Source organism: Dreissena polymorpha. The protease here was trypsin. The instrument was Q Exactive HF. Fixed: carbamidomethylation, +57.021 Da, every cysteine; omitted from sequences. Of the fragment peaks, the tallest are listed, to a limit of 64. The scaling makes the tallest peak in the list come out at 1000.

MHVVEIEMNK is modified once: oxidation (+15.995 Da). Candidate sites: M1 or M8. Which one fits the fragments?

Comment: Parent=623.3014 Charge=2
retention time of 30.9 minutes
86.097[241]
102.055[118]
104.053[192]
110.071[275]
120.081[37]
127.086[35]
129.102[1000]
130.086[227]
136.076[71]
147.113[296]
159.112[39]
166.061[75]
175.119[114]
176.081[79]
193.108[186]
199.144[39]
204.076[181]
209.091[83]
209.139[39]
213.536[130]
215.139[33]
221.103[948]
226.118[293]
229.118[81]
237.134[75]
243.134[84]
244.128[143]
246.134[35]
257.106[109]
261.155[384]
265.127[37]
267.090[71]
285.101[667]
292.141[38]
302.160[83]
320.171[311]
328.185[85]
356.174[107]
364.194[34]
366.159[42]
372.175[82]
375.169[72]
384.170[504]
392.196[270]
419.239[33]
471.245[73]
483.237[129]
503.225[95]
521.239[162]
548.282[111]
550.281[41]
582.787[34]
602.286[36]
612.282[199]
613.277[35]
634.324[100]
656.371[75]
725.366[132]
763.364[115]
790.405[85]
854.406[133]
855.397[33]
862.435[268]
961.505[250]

The peptide is M[Oxidation]HVVEIEMNK, with the modification on M1. Checked against b2 at 285.101, b3 at 384.170 and y3 at 392.196: M1 fits, no fit for M8.

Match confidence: very strong
Marked peaks: y1-H2O 129.102, b2-CH4SO 221.103, b2 285.101, b3 384.170, y2 261.155, b3-CH4SO 320.171, y1 147.113, immonium H 110.071, y3 392.196, y7 862.435, y8 961.505, immonium L/I 86.097, y1-NH3 130.086, b5 612.282, immonium M 104.053, y4 521.239, y2-NH3 244.128, b7 854.406, b6 725.366, b4 483.237, immonium E 102.055, y6 763.364, b5-CH4SO 548.282, a2 257.106, a3 356.174, y5 634.324, y4-H2O 503.225, b7-CH4SO 790.405, VVE internal 328.185, EI internal 243.134, EIE internal 372.175, VE internal 229.118, HV internal 237.134, VEIE internal 471.245, y3-NH3 375.169, b2-H2O 267.090, b3-H2O 366.159, VV internal 199.144, HV-CO internal 209.139, EI-CO internal 215.139, b4-CH4SO 419.239